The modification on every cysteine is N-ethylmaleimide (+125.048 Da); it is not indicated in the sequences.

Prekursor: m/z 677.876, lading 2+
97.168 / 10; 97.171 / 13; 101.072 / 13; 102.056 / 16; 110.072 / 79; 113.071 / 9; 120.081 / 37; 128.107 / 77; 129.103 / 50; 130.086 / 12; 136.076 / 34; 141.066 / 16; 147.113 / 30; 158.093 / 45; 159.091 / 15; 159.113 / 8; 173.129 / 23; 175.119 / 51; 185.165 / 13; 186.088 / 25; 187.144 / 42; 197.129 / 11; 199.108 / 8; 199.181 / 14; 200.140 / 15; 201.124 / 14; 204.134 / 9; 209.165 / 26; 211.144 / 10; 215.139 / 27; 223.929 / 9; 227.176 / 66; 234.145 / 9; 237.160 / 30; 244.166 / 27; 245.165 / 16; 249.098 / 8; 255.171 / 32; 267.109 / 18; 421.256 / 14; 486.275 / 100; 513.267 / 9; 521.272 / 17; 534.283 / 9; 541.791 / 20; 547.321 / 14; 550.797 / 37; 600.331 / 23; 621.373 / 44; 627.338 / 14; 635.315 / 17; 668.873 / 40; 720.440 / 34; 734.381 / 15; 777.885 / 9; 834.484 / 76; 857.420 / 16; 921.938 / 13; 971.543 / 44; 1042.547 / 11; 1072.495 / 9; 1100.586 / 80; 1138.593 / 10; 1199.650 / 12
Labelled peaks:
y8 2+: 486.275
y9: 1100.586
H immonium: 110.072
a1: 128.107
y7: 834.484
a2: 227.176
y1: 175.119
y1-NH3: 158.093
y8: 971.543
y5: 621.373
precursor-H2O 2+: 668.873
F immonium: 120.081
y9 2+: 550.797
y6: 720.440
b2: 255.171
b2-H2O: 237.160
int(SI-CO): 173.129
y10 2+: 600.331
y9-H2O 2+: 541.791
int(EH): 267.109
b4: 521.272
b5: 635.315
E immonium: 102.056
b6: 734.381
int(SI): 201.124
y3: 421.256
y10: 1199.650
int(EH-H2O): 249.098
Proposed peptide: [Acetyl]-LVEHNVSIFVR, 80%; else something else, 20%
Measured neutral mass: 1353.737 Da

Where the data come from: The analysed material came from Drosophila melanogaster. Conditions of this sample: strain: S2R+; material: cells; genotype: control knockdown (lacZ dsRNA). The digestion used trypsin. MS2 spectra: HCD, acquired on Q Exactive Plus.